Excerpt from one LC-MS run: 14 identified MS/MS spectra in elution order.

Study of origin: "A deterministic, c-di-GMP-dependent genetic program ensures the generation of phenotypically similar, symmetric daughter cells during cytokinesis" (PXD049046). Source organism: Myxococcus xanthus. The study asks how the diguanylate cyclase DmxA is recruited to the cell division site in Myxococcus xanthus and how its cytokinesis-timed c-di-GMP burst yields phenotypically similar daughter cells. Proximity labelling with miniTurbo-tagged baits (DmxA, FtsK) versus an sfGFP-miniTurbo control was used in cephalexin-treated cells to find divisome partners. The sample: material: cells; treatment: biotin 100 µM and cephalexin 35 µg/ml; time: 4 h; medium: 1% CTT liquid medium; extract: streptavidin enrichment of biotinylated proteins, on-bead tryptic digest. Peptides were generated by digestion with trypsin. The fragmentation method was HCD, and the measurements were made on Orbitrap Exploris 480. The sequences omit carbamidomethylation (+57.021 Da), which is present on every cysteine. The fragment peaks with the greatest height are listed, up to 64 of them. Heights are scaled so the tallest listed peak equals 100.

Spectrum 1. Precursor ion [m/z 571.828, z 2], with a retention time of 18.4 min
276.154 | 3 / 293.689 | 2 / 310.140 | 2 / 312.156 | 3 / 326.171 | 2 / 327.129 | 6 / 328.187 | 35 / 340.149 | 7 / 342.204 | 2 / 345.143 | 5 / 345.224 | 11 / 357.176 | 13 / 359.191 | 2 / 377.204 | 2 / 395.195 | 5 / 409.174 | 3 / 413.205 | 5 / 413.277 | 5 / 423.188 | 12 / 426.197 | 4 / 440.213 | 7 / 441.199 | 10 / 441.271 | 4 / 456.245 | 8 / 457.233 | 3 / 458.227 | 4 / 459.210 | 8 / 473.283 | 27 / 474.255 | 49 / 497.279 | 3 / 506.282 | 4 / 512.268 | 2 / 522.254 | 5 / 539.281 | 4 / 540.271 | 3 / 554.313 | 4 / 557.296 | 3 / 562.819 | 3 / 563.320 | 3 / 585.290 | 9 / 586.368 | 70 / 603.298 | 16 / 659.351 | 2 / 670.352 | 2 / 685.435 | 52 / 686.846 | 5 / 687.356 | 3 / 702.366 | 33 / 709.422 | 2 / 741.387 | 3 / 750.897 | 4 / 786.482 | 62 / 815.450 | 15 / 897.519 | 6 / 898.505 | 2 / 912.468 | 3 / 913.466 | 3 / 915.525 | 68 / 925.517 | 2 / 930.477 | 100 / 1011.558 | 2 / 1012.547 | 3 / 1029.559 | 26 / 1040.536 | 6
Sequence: LNETVIQVAR
Reliability: firm, 99%
Protein: Type 1 encapsulin shell protein EncA (encA, Q1D6H4); Residues: 20-29
Fragment assignments:
| m/z | ion |
|---|---|
| 293.689 | y5^2 |
| 327.129 | internal NET-18 |
| 340.149 | b3-17 |
| 345.143 | internal NET |
| 345.224 | y3 |
| 357.176 | b3 |
| 440.213 | b4-18 |
| 441.199 | b4-17 |
| 458.227 | b4 |
| 473.283 | y4 |
| 506.282 | y9-18^2 |
| 539.281 | b5-18 |
| 540.271 | b5-17 |
| 557.296 | b5 |
| 562.819 | precursor-18^2 |
| 563.320 | precursor-17^2 |
| 586.368 | y5 |
| 685.435 | y6 |
| 786.482 | y7 |
| 898.505 | y8-17 |
| 915.525 | y8 |
| 1011.558 | y9-18 |
| 1012.547 | y9-17 |
| 1029.559 | y9 |
Apparently also in the isolation window: LVDIVEPTEK/2 at m/z 571.82, with y2 276.154, b3 328.187, y3 377.204, b4 441.271, y4 474.255, y5 603.298, y6 702.366, y7 815.450, y8 930.477

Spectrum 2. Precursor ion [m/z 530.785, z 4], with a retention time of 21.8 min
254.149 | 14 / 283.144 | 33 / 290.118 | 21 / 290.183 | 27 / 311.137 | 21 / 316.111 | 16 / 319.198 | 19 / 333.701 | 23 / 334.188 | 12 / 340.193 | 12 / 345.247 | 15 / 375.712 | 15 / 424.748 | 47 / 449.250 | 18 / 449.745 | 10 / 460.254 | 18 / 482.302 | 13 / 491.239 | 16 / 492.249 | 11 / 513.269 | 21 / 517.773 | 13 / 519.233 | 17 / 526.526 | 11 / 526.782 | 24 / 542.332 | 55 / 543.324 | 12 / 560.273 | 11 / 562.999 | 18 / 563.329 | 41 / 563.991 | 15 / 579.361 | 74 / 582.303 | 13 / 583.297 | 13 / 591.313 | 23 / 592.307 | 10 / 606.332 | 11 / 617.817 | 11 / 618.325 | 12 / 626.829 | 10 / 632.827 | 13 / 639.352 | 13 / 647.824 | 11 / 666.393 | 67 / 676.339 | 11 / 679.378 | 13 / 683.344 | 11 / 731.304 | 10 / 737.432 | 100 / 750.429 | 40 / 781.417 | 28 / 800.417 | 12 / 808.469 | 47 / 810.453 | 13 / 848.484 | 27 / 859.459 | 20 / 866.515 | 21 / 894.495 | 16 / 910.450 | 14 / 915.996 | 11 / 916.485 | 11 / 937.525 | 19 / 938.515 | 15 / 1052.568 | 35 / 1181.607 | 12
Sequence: MGTLVRPLEADEAASPHVVK
Reliability: firm, 99%
Protein: 3-deoxy-manno-octulosonate cytidylyltransferase (kdsB, Q1DDB3); Residues: 125-144
Fragment assignments:
| m/z | ion |
|---|---|
| 290.118 | b3 |
| 290.183 | y5^2 |
| 316.111 | internal EAD |
| 333.701 | y6^2 |
| 334.188 | internal PHV |
| 345.247 | y3 |
| 460.254 | y9-18^2 |
| 482.302 | y4 |
| 517.773 | y10-18^2 |
| 526.526 | precursor-17^4 |
| 526.782 | y10^2 |
| 579.361 | y5 |
| 583.297 | b11-18^2 |
| 592.307 | b11^2 |
| 617.817 | y12-18^2 |
| 647.824 | b12-18^2 |
| 666.393 | y6 |
| 683.344 | y13^2 |
| 737.432 | y7 |
| 808.469 | y8 |
| 859.459 | y16^2 |
| 915.996 | y17^2 |
| 937.525 | y9 |

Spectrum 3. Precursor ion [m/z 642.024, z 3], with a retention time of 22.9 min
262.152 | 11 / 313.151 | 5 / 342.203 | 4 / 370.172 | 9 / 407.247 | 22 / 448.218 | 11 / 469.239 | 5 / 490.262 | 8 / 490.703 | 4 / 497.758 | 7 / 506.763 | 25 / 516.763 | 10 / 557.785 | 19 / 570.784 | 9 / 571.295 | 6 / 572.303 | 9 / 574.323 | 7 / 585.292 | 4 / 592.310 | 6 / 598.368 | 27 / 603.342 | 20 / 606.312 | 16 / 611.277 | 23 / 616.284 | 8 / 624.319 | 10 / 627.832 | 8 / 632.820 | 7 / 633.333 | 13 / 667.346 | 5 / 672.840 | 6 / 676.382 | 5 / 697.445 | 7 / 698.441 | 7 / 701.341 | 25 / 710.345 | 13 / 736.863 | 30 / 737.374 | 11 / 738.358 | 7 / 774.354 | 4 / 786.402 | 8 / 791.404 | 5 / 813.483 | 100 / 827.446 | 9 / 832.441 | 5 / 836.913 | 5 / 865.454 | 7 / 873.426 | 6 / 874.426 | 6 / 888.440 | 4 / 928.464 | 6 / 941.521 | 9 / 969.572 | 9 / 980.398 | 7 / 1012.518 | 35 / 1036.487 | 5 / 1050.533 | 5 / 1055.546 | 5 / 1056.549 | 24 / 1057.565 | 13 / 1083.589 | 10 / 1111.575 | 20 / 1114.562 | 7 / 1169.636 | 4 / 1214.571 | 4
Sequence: RSNTLAPSQGVPIIVESR
Reliability: good, 90%
Protein: Cytochrome P450 hydroxylase (taH, Q9X7G9); Residues: 455-472
Fragment assignments:
| m/z | ion |
|---|---|
| 262.152 | y2 |
| 313.151 | internal PSQ |
| 342.203 | internal IVE |
| 370.172 | internal PSQG |
| 407.247 | y7^2 |
| 469.239 | internal PSQGV |
| 490.262 | y4 |
| 497.758 | b10-18^2 |
| 506.763 | b10^2 |
| 603.342 | y5 |
| 813.483 | y7 |
| 827.446 | b8 |
| 969.572 | y9 |
| 1012.518 | b10 |
| 1083.589 | a11 |
| 1111.575 | b11 |

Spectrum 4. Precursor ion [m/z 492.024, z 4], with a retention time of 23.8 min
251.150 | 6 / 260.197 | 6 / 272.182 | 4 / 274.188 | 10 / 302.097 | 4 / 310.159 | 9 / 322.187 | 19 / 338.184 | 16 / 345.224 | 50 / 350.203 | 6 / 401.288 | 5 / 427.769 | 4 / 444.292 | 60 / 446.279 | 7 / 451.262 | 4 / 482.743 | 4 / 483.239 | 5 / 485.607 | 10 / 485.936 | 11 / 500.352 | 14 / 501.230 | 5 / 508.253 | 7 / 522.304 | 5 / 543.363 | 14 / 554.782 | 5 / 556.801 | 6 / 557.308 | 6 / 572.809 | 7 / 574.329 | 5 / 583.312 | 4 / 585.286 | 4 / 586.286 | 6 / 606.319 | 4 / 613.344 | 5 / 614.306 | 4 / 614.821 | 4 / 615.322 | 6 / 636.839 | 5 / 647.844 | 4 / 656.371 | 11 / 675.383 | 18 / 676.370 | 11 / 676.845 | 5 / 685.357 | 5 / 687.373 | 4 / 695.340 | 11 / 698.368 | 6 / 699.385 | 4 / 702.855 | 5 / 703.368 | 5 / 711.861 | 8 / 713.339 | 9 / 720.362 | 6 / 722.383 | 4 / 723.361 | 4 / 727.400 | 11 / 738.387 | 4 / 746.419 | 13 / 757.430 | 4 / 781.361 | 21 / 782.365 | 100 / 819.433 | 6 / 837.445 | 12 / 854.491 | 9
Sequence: TVHLASEVKAEEGAVVAVR
Reliability: firm, 99%
Fragment assignments:
| m/z | ion |
|---|---|
| 272.182 | y5^2 |
| 274.188 | y2 |
| 322.187 | internal HLA |
| 338.184 | b3 |
| 345.224 | y3 |
| 444.292 | y4 |
| 451.262 | b4 |
| 522.304 | b5 |
| 543.363 | y5 |
| 583.312 | b11^2 |
| 647.844 | b12^2 |
| 702.855 | b14-18^2 |
| 711.861 | b14^2 |
| 720.362 | b7-18 |
| 722.383 | y14^2 |
| 738.387 | b7 |
| 819.433 | b8-18 |
| 837.445 | b8 |

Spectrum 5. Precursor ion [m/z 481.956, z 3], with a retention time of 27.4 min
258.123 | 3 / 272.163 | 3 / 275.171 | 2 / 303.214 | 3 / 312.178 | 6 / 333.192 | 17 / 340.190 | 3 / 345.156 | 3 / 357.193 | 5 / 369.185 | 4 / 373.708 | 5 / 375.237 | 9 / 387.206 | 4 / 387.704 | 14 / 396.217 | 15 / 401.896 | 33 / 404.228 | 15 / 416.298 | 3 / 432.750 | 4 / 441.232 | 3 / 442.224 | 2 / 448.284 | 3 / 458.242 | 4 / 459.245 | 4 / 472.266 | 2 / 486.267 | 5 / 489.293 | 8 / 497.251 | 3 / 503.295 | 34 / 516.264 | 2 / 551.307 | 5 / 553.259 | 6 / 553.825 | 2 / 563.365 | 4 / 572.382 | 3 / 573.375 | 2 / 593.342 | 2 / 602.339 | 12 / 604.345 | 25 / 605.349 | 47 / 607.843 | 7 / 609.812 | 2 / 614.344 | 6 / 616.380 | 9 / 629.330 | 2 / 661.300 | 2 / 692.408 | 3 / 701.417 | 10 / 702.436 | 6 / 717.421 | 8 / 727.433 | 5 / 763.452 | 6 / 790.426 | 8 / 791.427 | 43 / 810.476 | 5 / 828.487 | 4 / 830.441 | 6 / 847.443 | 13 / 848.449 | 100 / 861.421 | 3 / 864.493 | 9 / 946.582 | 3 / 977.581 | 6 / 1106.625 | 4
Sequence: KLTVDGLTLQSLR
Reliability: good, 90%
Protein: Uncharacterized protein (MXAN_5571, Q1D0W3); Residues: 221-233
Fragment assignments:
| m/z | ion |
|---|---|
| 375.237 | y3 |
| 486.267 | y4-17 |
| 503.295 | y4 |
| 551.307 | y10^2 |
| 614.344 | b6 |
| 616.380 | y5 |
| 717.421 | y6 |
| 727.433 | b7 |
| 810.476 | b8-18 |
| 828.487 | b8 |

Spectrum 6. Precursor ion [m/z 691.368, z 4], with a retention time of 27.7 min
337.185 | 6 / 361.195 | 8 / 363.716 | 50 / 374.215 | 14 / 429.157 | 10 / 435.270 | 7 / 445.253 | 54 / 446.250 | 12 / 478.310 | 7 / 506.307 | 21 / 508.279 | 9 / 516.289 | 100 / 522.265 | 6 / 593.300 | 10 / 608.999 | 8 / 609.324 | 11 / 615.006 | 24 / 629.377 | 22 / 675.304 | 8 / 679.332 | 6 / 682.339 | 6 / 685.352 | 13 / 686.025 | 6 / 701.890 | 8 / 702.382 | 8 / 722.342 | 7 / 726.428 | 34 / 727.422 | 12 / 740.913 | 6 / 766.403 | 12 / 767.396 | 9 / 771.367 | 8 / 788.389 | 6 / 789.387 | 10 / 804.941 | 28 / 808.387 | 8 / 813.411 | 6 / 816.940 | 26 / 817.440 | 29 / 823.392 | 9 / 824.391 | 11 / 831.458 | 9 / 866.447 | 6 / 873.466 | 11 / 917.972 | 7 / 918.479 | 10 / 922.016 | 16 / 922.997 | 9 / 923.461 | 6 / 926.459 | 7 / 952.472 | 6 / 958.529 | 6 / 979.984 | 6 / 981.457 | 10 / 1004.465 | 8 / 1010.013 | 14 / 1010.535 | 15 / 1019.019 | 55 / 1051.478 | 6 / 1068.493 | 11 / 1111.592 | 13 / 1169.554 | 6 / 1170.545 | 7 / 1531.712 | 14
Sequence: LLAHAPLDTTPVHLEPESDPLAAAQR
Reliability: good, 90%
Protein: Methylmalonyl-CoA mutase, beta subunit (mutA, Q1DA38); Residues: 129-154
Fragment assignments:
| m/z | ion |
|---|---|
| 363.716 | y7^2 |
| 374.215 | y3 |
| 435.270 | b4 |
| 445.253 | y4 |
| 506.307 | b5 |
| 508.279 | b10-18^2 |
| 516.289 | y5 |
| 629.377 | y6 |
| 726.428 | y7 |
| 767.396 | y14^2 |
| 804.941 | b15^2 |
| 1010.013 | b19-18^2 |
| 1019.019 | b19^2 |

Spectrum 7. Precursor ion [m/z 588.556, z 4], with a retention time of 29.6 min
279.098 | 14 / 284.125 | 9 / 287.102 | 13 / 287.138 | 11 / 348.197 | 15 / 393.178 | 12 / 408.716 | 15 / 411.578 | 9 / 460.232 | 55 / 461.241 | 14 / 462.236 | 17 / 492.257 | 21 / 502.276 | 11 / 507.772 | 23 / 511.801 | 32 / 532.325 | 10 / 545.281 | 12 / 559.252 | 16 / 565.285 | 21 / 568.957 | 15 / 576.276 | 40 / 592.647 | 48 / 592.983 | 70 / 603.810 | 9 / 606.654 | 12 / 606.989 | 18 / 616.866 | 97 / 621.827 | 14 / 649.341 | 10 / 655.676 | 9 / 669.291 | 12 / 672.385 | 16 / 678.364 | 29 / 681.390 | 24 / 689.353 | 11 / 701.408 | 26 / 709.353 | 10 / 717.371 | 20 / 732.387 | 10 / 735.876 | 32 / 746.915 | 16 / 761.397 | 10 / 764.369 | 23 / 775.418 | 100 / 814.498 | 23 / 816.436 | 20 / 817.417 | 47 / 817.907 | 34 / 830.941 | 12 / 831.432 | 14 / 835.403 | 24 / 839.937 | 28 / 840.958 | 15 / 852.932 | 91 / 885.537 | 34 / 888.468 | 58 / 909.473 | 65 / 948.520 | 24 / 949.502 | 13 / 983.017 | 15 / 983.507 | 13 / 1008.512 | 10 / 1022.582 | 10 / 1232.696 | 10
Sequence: YAINNPEGMEPLHALLKPGMR
Reliability: firm, 99%
Fragment assignments:
| m/z | ion |
|---|---|
| 284.125 | internal PEG |
| 348.197 | b3 |
| 411.578 | y11^3 |
| 460.232 | y4 |
| 462.236 | b4 |
| 511.801 | y9^2 |
| 532.325 | internal PLHAL |
| 559.252 | b5-17 |
| 576.276 | b5 |
| 592.647 | y16^3 |
| 592.983 | y16^3 iso1 |
| 616.866 | y11^2 |
| 672.385 | y12-18^2 |
| 681.390 | y12^2 |
| 701.408 | y6 |
| 746.915 | y13^2 |
| 775.418 | y14^2 |
| 814.498 | y7 |
| 830.941 | y15-18^2 |
| 831.432 | y15-17^2 |
| 839.937 | y15^2 |
| 885.537 | y8 |
| 888.468 | y16^2 |
| 1022.582 | y9 |

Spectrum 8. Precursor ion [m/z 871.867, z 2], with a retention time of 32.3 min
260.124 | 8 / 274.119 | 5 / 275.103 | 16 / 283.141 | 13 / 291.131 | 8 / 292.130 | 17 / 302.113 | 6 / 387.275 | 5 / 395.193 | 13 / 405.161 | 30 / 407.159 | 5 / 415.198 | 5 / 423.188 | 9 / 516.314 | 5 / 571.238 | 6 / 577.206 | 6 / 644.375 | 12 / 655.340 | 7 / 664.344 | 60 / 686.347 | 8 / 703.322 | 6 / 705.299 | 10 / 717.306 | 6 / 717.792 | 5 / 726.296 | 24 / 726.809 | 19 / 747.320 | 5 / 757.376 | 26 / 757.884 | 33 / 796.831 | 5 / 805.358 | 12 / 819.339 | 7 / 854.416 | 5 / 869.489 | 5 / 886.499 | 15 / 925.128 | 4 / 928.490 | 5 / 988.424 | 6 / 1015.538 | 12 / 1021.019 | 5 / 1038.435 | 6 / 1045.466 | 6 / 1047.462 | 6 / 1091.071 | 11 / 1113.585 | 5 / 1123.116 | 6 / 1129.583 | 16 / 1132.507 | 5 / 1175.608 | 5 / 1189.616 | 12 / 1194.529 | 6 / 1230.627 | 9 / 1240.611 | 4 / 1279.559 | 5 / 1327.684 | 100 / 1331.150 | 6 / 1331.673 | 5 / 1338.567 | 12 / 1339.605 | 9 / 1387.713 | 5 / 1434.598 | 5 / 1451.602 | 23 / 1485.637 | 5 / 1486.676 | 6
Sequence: CPFGDKPWGSFGDWS
Reliability: firm, 99%
Fragment assignments:
| m/z | ion |
|---|---|
| 274.119 | y2-18 |
| 292.130 | y2 |
| 405.161 | b3 |
| 407.159 | y3 |
| 577.206 | b5 |
| 705.299 | b6 |
| 717.306 | b13-18^2 |
| 717.792 | b13-17^2 |
| 726.296 | b13^2 |
| 819.339 | b14^2 |
| 988.424 | b8 |
| 1038.435 | y9 |
| 1045.466 | b9 |
| 1132.507 | b10 |
| 1279.559 | b11 |
| 1338.567 | y12 |
| 1434.598 | b13-17 |
| 1451.602 | b13 |
| 1485.637 | y13 |
Apparently also in the isolation window: DIWPTNEEIQEVIR/2 at m/z 871.44, with b3 415.198, y4 516.314, y5 644.375, y7 886.499, y8 1015.538, y9 1129.583, y10 1230.627, y11 1327.684

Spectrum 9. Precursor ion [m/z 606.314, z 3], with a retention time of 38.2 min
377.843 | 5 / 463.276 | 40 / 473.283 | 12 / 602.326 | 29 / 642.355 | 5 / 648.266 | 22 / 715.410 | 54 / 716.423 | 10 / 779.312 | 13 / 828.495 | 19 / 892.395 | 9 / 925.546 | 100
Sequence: VSSMQDMIPLLEQVAR
Reliability: good, 90%
Protein: Chaperonin GroEL 1 (groEL1, Q1D3Y5); Residues: 227-242
Fragment assignments:
| m/z | ion |
|---|---|
| 463.276 | y8^2 |
| 473.283 | y4 |
| 602.326 | y5 |
| 648.266 | b6 |
| 715.410 | y6 |
| 779.312 | b7 |
| 828.495 | y7 |
| 892.395 | b8 |
| 925.546 | y8 |

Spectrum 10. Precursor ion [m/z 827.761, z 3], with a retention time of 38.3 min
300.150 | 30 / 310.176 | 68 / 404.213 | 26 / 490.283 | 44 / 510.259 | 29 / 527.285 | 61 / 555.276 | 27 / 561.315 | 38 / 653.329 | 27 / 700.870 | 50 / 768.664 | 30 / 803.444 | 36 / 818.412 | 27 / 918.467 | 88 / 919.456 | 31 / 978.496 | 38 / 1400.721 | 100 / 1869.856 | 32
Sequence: GVVEAAPGSELAPASNLDELAALMR
Reliability: good, 90%
Protein: Heptosyltransferase (MXAN_4707, Q1D3A4); Residues: 223-247
Fragment assignments:
| m/z | ion |
|---|---|
| 490.283 | y4 |
| 527.285 | b6 |
| 555.276 | internal PGSELA |
| 561.315 | y5 |
| 700.870 | y13^2 |
| 803.444 | y7 |
| 918.467 | y8 |
| 1400.721 | y13 |

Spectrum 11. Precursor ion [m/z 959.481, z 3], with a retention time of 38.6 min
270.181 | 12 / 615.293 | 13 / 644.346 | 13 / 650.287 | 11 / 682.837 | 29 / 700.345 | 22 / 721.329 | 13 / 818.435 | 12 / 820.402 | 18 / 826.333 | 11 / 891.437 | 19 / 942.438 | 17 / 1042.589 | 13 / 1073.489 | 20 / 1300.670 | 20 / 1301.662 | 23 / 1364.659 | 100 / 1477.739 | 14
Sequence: SLQQQEDLMVNLLPVNYAVAADM(ox)AAR
Reliability: good, 90%
Protein: Type IV pilus secretin PilQ (pilQ, Q1D0B4); Residues: 568-593
Fragment assignments:
| m/z | ion |
|---|---|
| 650.287 | y6 |
| 682.837 | y13^2 |
| 721.329 | y7 |
| 820.402 | y8 |
| 891.437 | y9 |
| 942.438 | b8 |
| 1073.489 | b9 |
| 1300.670 | y13-64 |
| 1301.662 | y13-64 iso1 |
| 1364.659 | y13 |
| 1477.739 | y14 |

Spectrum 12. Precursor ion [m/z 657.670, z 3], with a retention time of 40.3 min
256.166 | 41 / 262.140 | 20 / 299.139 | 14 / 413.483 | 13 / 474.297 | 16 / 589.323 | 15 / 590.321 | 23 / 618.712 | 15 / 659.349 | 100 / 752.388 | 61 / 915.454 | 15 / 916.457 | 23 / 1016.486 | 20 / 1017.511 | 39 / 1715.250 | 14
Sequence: GVVLQDTLETYYDLVDK
Reliability: good, 90%
Protein: 4-hydroxyphenylpyruvate dioxygenase (hppD, A0A7Y4IEA7); Residues: 260-276
Fragment assignments:
| m/z | ion |
|---|---|
| 256.166 | b3 |
| 262.140 | y2 |
| 474.297 | y4 |
| 589.323 | y5 |
| 752.388 | y6 |
| 915.454 | y7 |
| 1016.486 | y8 |

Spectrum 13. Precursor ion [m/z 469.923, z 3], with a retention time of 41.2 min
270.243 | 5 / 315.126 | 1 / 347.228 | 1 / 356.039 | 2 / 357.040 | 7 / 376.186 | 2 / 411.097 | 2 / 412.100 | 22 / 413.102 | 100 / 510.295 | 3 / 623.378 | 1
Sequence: FEVVYFLYSLK
Reliability: good, 90%
Protein: NADH-quinone oxidoreductase subunit C (nuoC, A0A4Y6CT84); Residues: 68-78
Fragment assignments:
| m/z | ion |
|---|---|
| 347.228 | y3 |
| 376.186 | b3 |
| 510.295 | y4 |
| 623.378 | y5 |

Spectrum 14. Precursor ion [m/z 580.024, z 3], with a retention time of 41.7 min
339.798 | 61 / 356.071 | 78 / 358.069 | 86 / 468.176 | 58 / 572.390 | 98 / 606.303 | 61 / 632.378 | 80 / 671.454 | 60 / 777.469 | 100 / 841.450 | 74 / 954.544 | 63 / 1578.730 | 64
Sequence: AIGEKVENLLVVGIKR
Reliability: good, 90%
Fragment assignments:
| m/z | ion |
|---|---|
| 572.390 | y5 |
| 671.454 | y6 |
| 777.469 | y14^2 |
| 841.450 | b8 |
| 954.544 | b9 |